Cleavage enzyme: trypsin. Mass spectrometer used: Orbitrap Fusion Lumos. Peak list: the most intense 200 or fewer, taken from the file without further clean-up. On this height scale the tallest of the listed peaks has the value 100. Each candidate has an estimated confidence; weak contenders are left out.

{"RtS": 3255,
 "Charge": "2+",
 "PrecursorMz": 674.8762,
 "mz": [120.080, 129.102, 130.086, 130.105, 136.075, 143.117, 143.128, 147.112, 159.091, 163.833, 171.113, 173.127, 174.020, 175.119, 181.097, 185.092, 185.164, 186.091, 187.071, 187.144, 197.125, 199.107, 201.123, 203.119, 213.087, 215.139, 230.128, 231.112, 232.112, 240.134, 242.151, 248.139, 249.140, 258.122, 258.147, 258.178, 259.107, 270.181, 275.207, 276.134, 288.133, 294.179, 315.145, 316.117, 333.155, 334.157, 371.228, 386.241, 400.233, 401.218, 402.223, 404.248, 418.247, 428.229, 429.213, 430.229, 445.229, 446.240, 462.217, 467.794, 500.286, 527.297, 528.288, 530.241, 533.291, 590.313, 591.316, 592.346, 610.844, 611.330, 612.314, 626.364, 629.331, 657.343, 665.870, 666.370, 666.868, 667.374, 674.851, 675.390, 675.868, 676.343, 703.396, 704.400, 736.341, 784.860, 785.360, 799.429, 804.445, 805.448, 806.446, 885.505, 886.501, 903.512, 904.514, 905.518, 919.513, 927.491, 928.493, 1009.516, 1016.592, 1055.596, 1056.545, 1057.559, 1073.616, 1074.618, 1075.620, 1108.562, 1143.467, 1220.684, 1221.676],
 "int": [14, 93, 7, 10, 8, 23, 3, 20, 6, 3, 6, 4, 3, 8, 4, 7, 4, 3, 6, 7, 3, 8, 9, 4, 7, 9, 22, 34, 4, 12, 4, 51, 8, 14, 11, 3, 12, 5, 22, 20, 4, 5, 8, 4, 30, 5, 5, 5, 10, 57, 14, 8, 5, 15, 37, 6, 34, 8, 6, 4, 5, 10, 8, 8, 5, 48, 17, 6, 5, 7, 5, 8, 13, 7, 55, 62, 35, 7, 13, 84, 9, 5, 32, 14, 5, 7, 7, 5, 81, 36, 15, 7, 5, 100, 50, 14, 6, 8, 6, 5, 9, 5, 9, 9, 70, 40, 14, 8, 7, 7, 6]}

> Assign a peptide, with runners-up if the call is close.
QFGIVTIGEEKK (very strong, 99%)

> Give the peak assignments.
imm(F) (120.080), y1-H2O+ (129.102), y1-NH3+ (130.086), y1-H2O+ iso1 (130.105), int(GI-CO) (143.117), y1+ (147.112), int(GI) (171.113), int(VT-CO) (173.127), int(GE) (187.071), int(TI-CO) (187.144), int(VT) (201.123), int(TI) (215.139), a2+ (248.139), a2+ iso1 (249.140), b2-H2O+ (258.122), y2-NH3+ (258.178), b2-NH3+ (259.107), int(GIV) (270.181), y2+ (275.207), b2+ (276.134), b3-H2O+ (315.145), b3+ (333.155), b3+ iso1 (334.157), int(GIVT) (371.228), y3-H2O+ (386.241), y3+ (404.248), b4-H2O+ (428.229), b4-NH3+ (429.213), b4+ (446.240), y9-NH3++ (500.286), b5-H2O+ (527.297), y4+ (533.291), y5+ (590.313), y5+ iso1 (591.316), y11++ (610.844), b6-NH3+ (629.331), prec-H2O++ (665.870), prec-H2O++ iso1 (666.370), prec-H2O++ iso2 (666.868), prec-H2O++ iso3 (667.374), y6+ (703.396), y6+ iso1 (704.400), b8-NH3+ (799.429), y7+ (804.445), y7+ iso1 (805.448), y7+ iso2 (806.446), y8-H2O+ (885.505), y8-H2O+ iso1 (886.501), y8+ (903.512), y8+ iso1 (904.514), y8+ iso2 (905.518), b9-H2O+ (927.491), b9-H2O+ iso1 (928.493), y9+ (1016.592), y10+ (1073.616), y10+ iso1 (1074.618), y10+ iso2 (1075.620), y11+ (1220.684)

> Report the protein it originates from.
Neuronal membrane glycoprotein M6-a (GPM6A, P51674), residues 179 to 190.

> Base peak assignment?
You are looking at y8+ at m/z 903.512, which corresponds to the last 8 residues (VTIGEEKK), charge 1+.